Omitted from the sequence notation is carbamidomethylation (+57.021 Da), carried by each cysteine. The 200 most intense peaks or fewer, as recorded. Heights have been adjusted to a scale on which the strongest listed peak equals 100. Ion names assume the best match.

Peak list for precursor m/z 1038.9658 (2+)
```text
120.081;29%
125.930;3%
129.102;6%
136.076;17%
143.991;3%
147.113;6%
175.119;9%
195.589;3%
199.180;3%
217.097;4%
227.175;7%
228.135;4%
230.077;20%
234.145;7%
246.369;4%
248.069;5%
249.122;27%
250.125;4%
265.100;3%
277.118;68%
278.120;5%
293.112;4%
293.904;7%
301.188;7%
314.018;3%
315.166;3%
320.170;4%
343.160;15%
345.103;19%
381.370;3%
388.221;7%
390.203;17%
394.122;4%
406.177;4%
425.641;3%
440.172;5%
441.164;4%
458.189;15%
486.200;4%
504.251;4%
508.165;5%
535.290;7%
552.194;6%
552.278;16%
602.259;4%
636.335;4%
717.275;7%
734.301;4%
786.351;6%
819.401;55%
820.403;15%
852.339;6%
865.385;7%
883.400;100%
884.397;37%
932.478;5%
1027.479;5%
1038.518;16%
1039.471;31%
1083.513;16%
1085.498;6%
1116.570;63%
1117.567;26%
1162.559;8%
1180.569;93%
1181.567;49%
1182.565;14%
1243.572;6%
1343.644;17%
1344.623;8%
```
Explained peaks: 147.113 (y1 +K); 234.145 (y2 +S); 552.278 (y5 +GW[+3.9949]A); 786.351 (y7 +SM[+15.9949]); 883.400 (y8 +P); 1083.513 (y10 +SL); 1180.569 (y11 +P); 1343.644 (y12 +Y); 277.118 (b2 +FE); 390.203 (b3 +L); 504.251 (b4 +N); 734.301 (b6 +DD); 129.102 (y1-H2O); 819.401 (y8-CH4SO); 865.385 (y8-H2O); 1116.570 (y11-CH4SO); 1162.559 (y11-H2O); 717.275 (b6-NH3); 249.122 (a2); 228.135 (int. LN); 230.077 (int. ND); 343.160 (int. LND); 345.103 (int. NDD); 394.122 (int. DDY); 458.189 (int. LNDD); 120.081 (imm F); 136.076 (imm Y); 250.125 (a2 M+1); 278.120 (b2 M+1); 820.403 (y8-CH4SO M+1); 884.397 (y8 M+1); 1117.567 (y11-CH4SO M+1); 1181.567 (y11 M+1); 1182.565 (y11 M+2)
Candidates, best first: {"FELNDDYPSLPSM[+15.9949]GW[+3.9949]ASK": "strong, 85%", "none of these": "very weak, 15%"}
Modified residues: oxidation on M13 and oxidation to kynurenine on W15 | Chemical formula: C92H133N21O32S | Precursor mass error: +1.2 ppm | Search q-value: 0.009 | From protein: Beta-crystallin A2 (CRYBA2, P26444) | Position in protein: 121-138 | Order taken from the database: F1-E2, S9-L10, S12-M13, G14-A16

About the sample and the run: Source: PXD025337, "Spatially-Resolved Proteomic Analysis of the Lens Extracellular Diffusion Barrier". The sample under study is from Bos taurus. Laser capture microdissection of three cortical regions; soluble and insoluble fractions prepared; reduction, alkylation, Lys-C/trypsin digestion; LC-MS/MS on Q Exactive Plus. Experimental condition: material: lens cortex (laser capture microdissected). Protease for the digest: trypsin. Acquisition: HCD on Q Exactive Plus.